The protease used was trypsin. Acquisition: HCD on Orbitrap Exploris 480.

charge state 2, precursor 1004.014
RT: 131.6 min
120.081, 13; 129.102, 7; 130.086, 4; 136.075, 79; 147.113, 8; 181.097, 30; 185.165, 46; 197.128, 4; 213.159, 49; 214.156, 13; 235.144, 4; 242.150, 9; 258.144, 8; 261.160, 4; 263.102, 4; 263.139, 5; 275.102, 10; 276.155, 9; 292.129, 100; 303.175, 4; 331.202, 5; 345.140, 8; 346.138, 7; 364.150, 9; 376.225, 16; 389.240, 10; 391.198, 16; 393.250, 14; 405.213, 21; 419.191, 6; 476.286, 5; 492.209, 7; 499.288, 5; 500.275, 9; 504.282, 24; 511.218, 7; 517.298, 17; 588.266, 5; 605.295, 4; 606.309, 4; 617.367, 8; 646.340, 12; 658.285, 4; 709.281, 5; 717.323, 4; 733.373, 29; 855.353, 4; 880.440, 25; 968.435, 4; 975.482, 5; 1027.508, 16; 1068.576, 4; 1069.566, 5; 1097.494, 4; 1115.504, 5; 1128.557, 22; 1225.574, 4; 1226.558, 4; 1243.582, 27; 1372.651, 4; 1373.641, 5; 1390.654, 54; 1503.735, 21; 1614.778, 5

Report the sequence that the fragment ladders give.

The precursor, m/z 1004.014 with charge state 2+, has neutral mass 2006.013 Da.

y ladder, starting at 19.018 for water plus a proton, read from the C-terminus:
y1 147.113: +128.095 = K
y2 276.155: +129.042 = E
y3 389.240: +113.085 = L/I
y4 517.298: +128.058 = Q
y5 646.340: +129.042 = E
y6 733.373: +87.033 = S
y7 880.440: +147.067 = F
y8 1027.508: +147.068 = F
y9 1128.557: +101.049 = T
y10 1243.582: +115.025 = D
y11 1390.654: +147.072 = F
y12 1503.735: +113.081 = L/I
Step from the final y ion to the whole peptide (MH+): 503.29 = an open gap

b ions: N-terminus first, starting mass one proton (1.007):
b2 213.159: +212.152 = possibly L/I + V (order not shown)
b3 376.225: +163.066 = Y
b4 504.282: +128.057 = Q
b5 617.367: +113.085 = L/I

Together the steps give [212.152 Da]YQLFDTFFSEQLEK, with each open stretch written as its mass. L stands for leucine or isoleucine, which have the same mass.

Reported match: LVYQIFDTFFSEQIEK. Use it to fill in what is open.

Gap 212.152 -> LV (212.152)
Calculated mass 2006.004 Da; observed 2006.013 Da.

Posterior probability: 0.99
Peak labels: 120.081 = imm(F), 129.102 = y1-H2O, 130.086 = y1-NH3, 136.075 = imm(Y), 147.113 = y1, 185.165 = a2, 213.159 = b2, 214.156 = internal-QI-CO, 235.144 = internal-VY-CO, 242.150 = internal-QI, 258.144 = y2-H2O, 261.160 = internal-IF, 263.102 = internal-FD, 263.139 = internal-VY, 276.155 = y2, 292.129 = internal-YQ, 345.140 = internal-SEQ, 346.138 = internal-FDT-H2O, 364.150 = internal-FDT, 376.225 = b3, 389.240 = y3, 391.198 = internal-VYQ, 405.213 = internal-YQI, 476.286 = a4, 492.209 = internal-FSEQ, 499.288 = y4-H2O, 500.275 = y4-NH3, 504.282 = b4, 511.218 = internal-FDTF, 517.298 = y4, 617.367 = b5, 646.340 = y5, 733.373 = y6, 880.440 = y7, 1027.508 = y8, 1128.557 = y9, 1225.574 = y10-H2O, 1226.558 = y10-NH3, 1243.582 = y10, 1372.651 = y11-H2O, 1390.654 = y11, 1503.735 = y12, 1614.778 = y13-NH3